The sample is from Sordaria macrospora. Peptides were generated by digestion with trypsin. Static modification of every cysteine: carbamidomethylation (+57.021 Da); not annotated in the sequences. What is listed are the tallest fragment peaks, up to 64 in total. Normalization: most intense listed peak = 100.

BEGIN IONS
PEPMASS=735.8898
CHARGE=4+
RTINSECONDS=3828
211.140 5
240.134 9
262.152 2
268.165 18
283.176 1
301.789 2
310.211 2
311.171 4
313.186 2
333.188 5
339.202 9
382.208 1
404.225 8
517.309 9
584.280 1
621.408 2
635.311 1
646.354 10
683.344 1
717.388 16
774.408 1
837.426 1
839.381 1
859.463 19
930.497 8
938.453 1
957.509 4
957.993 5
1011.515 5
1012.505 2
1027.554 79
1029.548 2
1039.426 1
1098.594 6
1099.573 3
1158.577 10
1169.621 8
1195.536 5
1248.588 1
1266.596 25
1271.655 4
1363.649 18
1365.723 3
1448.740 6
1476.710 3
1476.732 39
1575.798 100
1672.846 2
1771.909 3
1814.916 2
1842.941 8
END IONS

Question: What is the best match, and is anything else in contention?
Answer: VKGDLGHETEEAPLVPVAAPAAAAELAASR (firm, 99%)

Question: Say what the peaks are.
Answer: 1575.798 -> b15, 1027.554 -> y11, 1476.732 -> b14, 1266.596 -> b12, 859.463 -> y9, 1363.649 -> b13, 268.165 -> b3-NH3, 717.388 -> y7, 646.354 -> y6, 339.202 -> internal PVAA, 240.134 -> internal AAP, 517.309 -> y5, 930.497 -> y10, 1842.941 -> b18, 404.225 -> y4, 1169.621 -> y13, 1448.740 -> a14, 1098.594 -> y12, 333.188 -> y3, 957.509 -> b19²⁺, 311.171 -> internal AAPA, 1771.909 -> b17, 310.211 -> internal PLV, 262.152 -> y2, 1672.846 -> b16, 1248.588 -> b12-H2O, 382.208 -> b4-H2O
Further peaks fit a co-eluting peptide: AQIFGTTFEITSR [z=2] - 313.186 -> b3, 1011.515 -> y9, 1158.577 -> y10, 1271.655 -> y11